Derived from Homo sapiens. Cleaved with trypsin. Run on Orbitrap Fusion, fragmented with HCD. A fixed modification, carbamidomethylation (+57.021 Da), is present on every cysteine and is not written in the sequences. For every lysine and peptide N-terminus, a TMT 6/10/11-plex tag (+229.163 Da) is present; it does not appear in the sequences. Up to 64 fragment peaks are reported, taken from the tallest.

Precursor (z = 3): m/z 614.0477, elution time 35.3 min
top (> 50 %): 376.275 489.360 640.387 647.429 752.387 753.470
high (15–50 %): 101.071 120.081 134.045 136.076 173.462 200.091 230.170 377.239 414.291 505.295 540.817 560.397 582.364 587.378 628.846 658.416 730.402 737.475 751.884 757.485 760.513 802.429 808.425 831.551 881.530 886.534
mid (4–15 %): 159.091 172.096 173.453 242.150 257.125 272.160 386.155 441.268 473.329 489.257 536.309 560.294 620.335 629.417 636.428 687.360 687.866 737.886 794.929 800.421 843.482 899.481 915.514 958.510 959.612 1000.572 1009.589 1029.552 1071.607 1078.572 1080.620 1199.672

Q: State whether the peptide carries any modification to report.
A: No, nothing to report.

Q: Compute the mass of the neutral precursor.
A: Neutral mass = 3 × (m/z − 1.00728) = 1839.121 Da.

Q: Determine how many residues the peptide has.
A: 13 amino acid residues.

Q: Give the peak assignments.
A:
- 101.071: Q immonium
- 230.170: intact tag
- 242.150: int. LQ
- 257.125: int. QQ
- 272.160: int. ALS
- 376.275: y1
- 414.291: b2
- 489.360: y2
- 560.397: y3
- 629.417: y4-H2O
- 640.387: b4
- 647.429: y4
- 753.470: b5
- 760.513: y5
- 831.551: y6
- 881.530: b6
- 959.612: y7
- 1009.589: b7
- 1080.620: b8

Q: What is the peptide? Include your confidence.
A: ALPELQQALSALK
Estimated probability: 0.99

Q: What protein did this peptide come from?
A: NAD(+) hydrolase SARM1 (SARM1, Q6SZW1), residues 68 to 80.

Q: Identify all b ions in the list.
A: b2, b4, b5, b6, b7 and b8.

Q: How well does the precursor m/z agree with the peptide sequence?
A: theoretical_mz=614.0485; error=-1.2 ppm.

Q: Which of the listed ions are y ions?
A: y1, y2, y3, y4, y5, y6 and y7.